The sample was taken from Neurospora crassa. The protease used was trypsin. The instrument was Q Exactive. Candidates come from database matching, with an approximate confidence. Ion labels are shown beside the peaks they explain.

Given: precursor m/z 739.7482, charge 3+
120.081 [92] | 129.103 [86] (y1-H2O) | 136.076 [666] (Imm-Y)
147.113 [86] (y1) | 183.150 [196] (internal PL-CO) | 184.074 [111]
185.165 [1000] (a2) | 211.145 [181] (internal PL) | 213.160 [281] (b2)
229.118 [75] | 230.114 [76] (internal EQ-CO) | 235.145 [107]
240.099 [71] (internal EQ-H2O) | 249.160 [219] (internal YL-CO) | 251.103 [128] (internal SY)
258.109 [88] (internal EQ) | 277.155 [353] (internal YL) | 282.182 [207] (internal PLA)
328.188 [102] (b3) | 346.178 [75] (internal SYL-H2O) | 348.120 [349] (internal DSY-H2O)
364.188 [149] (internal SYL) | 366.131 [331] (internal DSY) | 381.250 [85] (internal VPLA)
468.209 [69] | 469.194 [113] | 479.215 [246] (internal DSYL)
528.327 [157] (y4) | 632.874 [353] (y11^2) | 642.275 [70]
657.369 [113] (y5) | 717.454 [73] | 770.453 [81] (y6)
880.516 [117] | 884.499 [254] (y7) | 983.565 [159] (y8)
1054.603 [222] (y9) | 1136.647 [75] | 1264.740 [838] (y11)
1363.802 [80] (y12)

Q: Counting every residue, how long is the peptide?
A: Residues: 19.

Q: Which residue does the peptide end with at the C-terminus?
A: K, lysine.

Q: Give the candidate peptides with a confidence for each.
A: IVDSYLYVPLAVNIEQRPK - 99%

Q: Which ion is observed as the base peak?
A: At m/z 185.165 the ion is a2, which denotes the first 2 residues (IV), charge 1+, minus CO.

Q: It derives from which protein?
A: Tim44-like domain-containing protein (NCU01983, V5INW8), residues 173 to 191.